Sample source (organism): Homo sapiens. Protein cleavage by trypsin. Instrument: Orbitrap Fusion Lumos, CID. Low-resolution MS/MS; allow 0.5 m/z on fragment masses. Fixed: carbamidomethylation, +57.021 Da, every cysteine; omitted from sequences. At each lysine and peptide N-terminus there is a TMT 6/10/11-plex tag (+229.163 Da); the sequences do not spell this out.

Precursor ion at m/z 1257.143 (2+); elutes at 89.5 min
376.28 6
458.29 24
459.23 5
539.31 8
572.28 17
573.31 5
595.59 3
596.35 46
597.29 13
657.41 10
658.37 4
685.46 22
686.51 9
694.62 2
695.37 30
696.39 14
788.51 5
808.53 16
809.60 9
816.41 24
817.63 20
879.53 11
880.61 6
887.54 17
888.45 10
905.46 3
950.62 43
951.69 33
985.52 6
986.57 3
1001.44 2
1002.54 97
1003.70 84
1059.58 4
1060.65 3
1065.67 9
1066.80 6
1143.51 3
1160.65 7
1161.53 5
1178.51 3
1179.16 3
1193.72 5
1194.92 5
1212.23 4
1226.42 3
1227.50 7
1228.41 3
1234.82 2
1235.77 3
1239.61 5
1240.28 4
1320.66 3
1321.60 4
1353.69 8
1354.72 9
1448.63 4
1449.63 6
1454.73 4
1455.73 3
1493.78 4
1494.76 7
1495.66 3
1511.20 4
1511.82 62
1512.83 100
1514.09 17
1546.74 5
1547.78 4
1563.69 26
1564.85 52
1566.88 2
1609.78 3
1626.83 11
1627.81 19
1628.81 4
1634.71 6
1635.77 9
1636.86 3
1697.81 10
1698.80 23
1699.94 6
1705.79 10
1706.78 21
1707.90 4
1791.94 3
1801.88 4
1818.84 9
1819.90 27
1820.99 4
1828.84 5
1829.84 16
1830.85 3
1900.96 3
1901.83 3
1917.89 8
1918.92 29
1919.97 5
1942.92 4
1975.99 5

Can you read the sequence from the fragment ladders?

Charge 2+ and m/z 1257.143 put the neutral mass of the precursor at 2512.271 Da.

y series from the C-terminal end, starting value H2O + H+ (19.018):
y1 376.28: +357.26 = K(+229.16)
y2 539.31: +163.03 = Y
y3 596.35: +57.04 = G
y4 695.37: +99.02 = V
y5 808.53: +113.16 = L/I
y6 879.53: +71.00 = A
y7 950.62: +71.09 = A
y8 1065.67: +115.05 = D
y9 1193.72: +128.05 = Q
y10 1353.69: +159.97 = C(+57.02)
y11 1454.73: +101.04 = T
y12 1511.82: +57.09 = G
y13 1626.83: +115.01 = D
y14 1697.81: +70.98 = A
y15 1828.84: +131.03 = M
Mass difference, last y ion to MH+: 684.44 = an unresolved gap

The b series goes from the N-terminus, and its starting value is a proton (1.007):
b2 458.29: +457.28 = maybe D + L/I, or E + V, or M + P, or N + N, after taking off the terminal +229.16; order not shown
b3 572.28: +113.99 = N
b4 685.46: +113.18 = L/I
b5 816.41: +130.95 = M
b6 887.54: +71.13 = A
b7 1002.54: +115.00 = D
b8 1059.58: +57.04 = G
b9 1160.65: +101.07 = T
b10 1320.66: +160.01 = C(+57.02)
b11 1448.63: +127.97 = Q
b12 1563.69: +115.06 = D
b13 1634.71: +71.02 = A
b14 1705.79: +71.08 = A
b15 1818.84: +113.05 = L/I
b16 1917.89: +99.05 = V
Mass difference, last b ion to MH+ minus H2O: 577.38 = an unresolved gap

The steps fix [457.28 Da]NLMADGTCQDAALVGYK, where a mass stands for residues that they leave open. L = Leu or Ile.

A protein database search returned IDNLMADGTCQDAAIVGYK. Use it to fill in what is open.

(+229.16)-ID accounts for the 457.28 gap (calc. 457.274).
Total: 2512.271 Da calculated, 2512.271 Da from the precursor.

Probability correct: 99%
Peak assignments: 376.28 = y1 | 539.31 = y2 | 596.35 = y3 | 695.37 = y4 | 808.53 = y5 | 879.53 = y6 | 950.62 = y7 | 1065.67 = y8 | 1193.72 = y9 | 1353.69 = y10 | 1454.73 = y11 | 1511.82 = y12 | 1626.83 = y13 | 1697.81 = y14 | 1828.84 = y15 | 458.29 = b2 | 572.28 = b3 | 685.46 = b4 | 816.41 = b5 | 887.54 = b6 | 1002.54 = b7 | 1059.58 = b8 | 1160.65 = b9 | 1320.66 = b10 | 1448.63 = b11 | 1563.69 = b12 | 1634.71 = b13 | 1705.79 = b14 | 1818.84 = b15 | 1917.89 = b16 | 1493.78 = y12-H2O | 1494.76 = y12-NH3 | 1609.78 = y13-NH3 | 985.52 = b7-NH3 | 1143.51 = b9-NH3 | 1546.74 = b12-NH3 | 1801.88 = b15-NH3 | 1900.96 = b16-NH3 | 657.41 = a4 | 788.51 = a5 | 459.23 = b2 M+1 | 573.31 = b3 M+1 | 597.29 = y3 M+1 | 686.51 = b4 M+1 | 696.39 = y4 M+1 | 809.60 = y5 M+1 | 880.61 = y6 M+1 | 888.45 = b6 M+1 | 951.69 = y7 M+1 | 986.57 = b7-NH3 M+1 | 1060.65 = b8 M+1 | 1066.80 = y8 M+1 | 1161.53 = b9 M+1 | 1455.73 = y11 M+1 | 1495.66 = y12-NH3 M+1 | 1547.78 = b12-NH3 M+1 | 1901.83 = b16-NH3 M+1